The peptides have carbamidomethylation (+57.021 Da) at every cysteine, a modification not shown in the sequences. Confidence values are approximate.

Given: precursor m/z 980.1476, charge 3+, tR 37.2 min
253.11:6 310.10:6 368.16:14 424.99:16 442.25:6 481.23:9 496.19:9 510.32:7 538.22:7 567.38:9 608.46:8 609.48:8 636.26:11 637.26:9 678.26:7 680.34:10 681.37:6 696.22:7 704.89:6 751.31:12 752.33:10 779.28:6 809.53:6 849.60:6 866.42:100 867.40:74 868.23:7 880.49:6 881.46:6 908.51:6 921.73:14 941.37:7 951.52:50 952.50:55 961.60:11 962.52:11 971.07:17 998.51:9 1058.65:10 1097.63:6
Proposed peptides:
#1 VLRTEPPQHPATVGAGDDVPEGENPEAR (toss-up, 60%)
Neutral mass: 2937.421 Da
Fragment matches:
  680.34 b20+++
  921.73 b18++ or b8+
  971.07 b19++
  998.51 y9+
  1058.65 b9+
  1097.63 y10+

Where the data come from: This sample is of Methylorubrum extorquens PA1 origin. Recorded for this sample: strain: PA1; material: bacterial cells. The peptides come from proteins digested with trypsin. Instrument = Orbitrap Fusion; fragmentation = HCD. Low-resolution MS/MS; allow 0.5 m/z on fragment masses.